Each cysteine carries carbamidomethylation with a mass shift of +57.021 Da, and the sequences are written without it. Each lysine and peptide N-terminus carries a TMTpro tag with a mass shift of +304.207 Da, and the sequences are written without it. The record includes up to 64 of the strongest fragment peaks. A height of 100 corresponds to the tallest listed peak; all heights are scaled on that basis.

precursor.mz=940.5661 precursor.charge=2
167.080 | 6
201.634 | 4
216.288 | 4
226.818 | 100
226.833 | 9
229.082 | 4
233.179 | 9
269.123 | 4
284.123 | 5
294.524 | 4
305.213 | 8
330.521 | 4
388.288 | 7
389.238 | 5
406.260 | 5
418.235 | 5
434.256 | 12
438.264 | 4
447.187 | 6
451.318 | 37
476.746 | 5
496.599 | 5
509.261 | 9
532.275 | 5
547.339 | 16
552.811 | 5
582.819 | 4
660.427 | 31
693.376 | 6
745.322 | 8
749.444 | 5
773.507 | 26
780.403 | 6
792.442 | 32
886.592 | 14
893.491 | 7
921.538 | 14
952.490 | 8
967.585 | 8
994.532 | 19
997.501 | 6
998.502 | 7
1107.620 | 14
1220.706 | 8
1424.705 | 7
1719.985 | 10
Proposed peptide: EILIITTPEDK
Confidence: near certain, 99%
Other contenders: nothing close
Formula: C73[13C]14H148N14[15N]4O26
Calculated mass: 1879.1163 Da
Error: +0.7 ppm
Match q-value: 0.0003
Precursor neutral mass: 1879.118 Da
Residues the ladder does not order: P8-D10
Peak labels:
167.080 | 6 "unknown"
201.634 | 4 "unknown"
216.288 | 4 "unknown"
226.818 | 100 "unknown"
226.833 | 9 "unknown"
229.082 | 4 "unknown"
233.179 | 9 "unknown"
269.123 | 4 "unknown"
284.123 | 5 "unknown"
294.524 | 4 "unknown"
305.213 | 8 "whole tag"
330.521 | 4 "unknown"
388.288 | 7 "unknown"
389.238 | 5 "unknown"
406.260 | 5 "a1"
418.235 | 5 "unknown"
434.256 | 12 "b1"
438.264 | 4 "unknown"
447.187 | 6 "unknown"
451.318 | 37 "y1"
476.746 | 5 "unknown"
496.599 | 5 "unknown"
509.261 | 9 "unknown"
532.275 | 5 "unknown"
547.339 | 16 "b2"
552.811 | 5 "unknown"
582.819 | 4 "unknown"
660.427 | 31 "b3"
693.376 | 6 "unknown"
745.322 | 8 "unknown"
749.444 | 5 "unknown"
773.507 | 26 "b4"
780.403 | 6 "unknown"
792.442 | 32 "y4"
886.592 | 14 "b5"
893.491 | 7 "y5"
921.538 | 14 "unknown"
952.490 | 8 "unknown"
967.585 | 8 "unknown"
994.532 | 19 "y6"
997.501 | 6 "unknown"
998.502 | 7 "unknown"
1107.620 | 14 "y7"
1220.706 | 8 "y8"
1424.705 | 7 "unknown"
1719.985 | 10 "unknown"

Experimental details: Proteins were digested with trypsin. MS instrument: Orbitrap Fusion Lumos.